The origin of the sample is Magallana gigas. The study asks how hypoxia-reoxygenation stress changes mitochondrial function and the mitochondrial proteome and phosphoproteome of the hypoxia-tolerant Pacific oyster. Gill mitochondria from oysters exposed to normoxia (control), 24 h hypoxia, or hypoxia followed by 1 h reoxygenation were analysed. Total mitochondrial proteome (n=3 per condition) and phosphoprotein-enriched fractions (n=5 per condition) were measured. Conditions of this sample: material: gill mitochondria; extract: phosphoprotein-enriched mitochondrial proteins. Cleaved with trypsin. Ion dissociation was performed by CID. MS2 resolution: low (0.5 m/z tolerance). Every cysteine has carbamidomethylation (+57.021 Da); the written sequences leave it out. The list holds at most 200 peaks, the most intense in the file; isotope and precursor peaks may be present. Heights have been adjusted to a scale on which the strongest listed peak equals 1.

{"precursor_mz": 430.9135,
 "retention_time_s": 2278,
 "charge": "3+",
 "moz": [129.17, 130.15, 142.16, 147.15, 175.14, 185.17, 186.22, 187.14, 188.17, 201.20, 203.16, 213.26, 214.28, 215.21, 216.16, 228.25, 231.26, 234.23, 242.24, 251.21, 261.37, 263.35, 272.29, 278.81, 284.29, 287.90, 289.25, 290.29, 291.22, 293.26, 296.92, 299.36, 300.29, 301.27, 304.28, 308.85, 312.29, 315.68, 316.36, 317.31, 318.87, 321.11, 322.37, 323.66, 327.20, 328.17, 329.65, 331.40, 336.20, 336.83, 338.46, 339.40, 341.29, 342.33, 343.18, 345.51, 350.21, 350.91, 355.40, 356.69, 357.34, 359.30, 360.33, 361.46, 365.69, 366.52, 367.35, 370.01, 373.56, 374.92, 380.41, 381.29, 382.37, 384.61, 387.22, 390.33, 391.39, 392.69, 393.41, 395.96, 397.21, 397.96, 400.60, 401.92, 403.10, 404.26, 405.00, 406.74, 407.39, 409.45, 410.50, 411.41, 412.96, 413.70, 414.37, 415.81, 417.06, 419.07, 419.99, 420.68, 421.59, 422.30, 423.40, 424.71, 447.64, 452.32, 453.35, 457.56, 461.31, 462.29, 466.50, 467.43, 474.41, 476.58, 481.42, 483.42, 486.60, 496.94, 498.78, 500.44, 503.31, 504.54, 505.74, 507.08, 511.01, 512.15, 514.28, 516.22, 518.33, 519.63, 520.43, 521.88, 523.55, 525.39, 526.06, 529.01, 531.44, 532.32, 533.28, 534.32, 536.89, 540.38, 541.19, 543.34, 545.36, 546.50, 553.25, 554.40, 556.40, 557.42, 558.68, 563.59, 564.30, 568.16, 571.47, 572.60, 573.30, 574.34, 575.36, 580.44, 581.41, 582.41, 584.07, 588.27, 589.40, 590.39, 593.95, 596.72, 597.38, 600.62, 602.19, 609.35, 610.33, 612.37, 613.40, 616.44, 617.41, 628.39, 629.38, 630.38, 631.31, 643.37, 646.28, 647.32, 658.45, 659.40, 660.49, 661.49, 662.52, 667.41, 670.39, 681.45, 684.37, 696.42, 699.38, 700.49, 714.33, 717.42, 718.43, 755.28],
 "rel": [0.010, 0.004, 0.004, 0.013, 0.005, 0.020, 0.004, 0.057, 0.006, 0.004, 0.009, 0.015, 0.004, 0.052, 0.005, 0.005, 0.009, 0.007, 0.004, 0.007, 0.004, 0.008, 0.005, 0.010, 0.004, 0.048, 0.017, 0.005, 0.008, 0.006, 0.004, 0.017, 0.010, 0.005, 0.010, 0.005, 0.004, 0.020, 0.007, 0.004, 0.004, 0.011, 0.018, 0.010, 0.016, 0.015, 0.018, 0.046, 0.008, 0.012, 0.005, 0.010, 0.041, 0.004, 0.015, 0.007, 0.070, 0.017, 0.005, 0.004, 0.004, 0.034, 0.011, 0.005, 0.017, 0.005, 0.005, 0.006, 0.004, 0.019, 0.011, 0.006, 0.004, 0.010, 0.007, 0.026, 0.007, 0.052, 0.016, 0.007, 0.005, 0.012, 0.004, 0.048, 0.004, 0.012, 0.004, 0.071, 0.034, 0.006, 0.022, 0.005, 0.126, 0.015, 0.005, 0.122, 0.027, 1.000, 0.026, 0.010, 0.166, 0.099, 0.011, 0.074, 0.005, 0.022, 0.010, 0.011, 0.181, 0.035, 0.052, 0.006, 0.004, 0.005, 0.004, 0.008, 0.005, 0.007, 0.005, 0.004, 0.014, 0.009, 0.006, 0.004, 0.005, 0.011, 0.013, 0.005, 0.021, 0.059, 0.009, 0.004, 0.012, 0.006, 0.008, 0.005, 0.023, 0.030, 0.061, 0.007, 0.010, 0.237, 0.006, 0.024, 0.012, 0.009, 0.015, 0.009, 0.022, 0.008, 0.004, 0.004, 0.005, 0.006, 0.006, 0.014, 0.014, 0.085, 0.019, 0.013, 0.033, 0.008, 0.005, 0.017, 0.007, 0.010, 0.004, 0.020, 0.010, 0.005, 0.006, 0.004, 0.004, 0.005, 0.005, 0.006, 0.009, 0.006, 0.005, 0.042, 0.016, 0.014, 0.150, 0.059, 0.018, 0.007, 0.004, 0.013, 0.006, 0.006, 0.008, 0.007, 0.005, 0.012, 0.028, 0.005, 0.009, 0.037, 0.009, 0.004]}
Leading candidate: KVLSDSSLTNVK
Match confidence: 99%
Mods: none
Calculated monoisotopic mass: 1289.7191 Da
Error: -0.3 ppm
Bond coverage: 6 of 11
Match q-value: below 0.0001
Peak labels: 461.31 = y4, 574.34 = y5 +L, 331.40 = y6^2+ +S, 532.32 = y10^2+, 341.29 = b3 +KVL, 543.34 = b5 +SD, 630.38 = b6 +S, 315.68 = b6^2+, 717.42 = b7 +S, 359.30 = b7^2+, 415.81 = b8^2+ +L, 556.40 = y5-H2O, 699.38 = b7-H2O, 462.29 = y4 isotope, 557.42 = y5-H2O isotope, 575.36 = y5 isotope, 631.31 = b6 isotope, 700.49 = b7-H2O isotope, 718.43 = b7 isotope